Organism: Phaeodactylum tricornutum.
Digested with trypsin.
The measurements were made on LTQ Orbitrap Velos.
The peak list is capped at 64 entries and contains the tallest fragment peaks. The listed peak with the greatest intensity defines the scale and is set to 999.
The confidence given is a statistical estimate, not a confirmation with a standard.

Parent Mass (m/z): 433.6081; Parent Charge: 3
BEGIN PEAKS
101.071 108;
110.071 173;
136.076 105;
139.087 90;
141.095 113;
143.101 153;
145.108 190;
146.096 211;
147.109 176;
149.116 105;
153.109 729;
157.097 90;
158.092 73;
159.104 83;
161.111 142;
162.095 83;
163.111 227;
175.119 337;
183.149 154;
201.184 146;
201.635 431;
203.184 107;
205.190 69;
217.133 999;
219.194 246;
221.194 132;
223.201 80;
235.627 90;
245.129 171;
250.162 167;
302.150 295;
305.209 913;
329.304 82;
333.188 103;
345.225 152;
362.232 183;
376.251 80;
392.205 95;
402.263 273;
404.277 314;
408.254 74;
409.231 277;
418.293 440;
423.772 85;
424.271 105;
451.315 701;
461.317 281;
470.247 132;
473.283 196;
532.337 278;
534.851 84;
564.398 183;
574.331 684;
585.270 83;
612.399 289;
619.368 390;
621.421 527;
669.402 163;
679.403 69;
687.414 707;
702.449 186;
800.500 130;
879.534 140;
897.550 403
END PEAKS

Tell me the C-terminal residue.
Arginine, i.e. R.

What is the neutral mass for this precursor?
1297.802 Da. Working: subtract the proton mass 1.00728 from the m/z, then multiply by 3.

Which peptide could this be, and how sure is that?
(itraq8)-PPILTQVAR
Confidence in the match: 99%

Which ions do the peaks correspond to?
y6 687.41; y5 574.33; y8 897.55; y1 175.12; b3 612.40; b1 402.26; y4 473.28; y6-H2O 669.40; y3 345.23; y8-H2O 879.53; y7 800.50; Q immonium 101.07; y1-NH3 158.09

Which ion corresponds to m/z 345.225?
The ion y3 accounts for m/z 345.225: the last 3 residues (VAR), charge 1+.

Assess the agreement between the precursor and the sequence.
With a calculated m/z of 433.6081, the error comes to 0.0 ppm.

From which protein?
Uncharacterized protein (PTTT1_LOCUS5838, A0A8J9SNZ0), residues 2 to 10.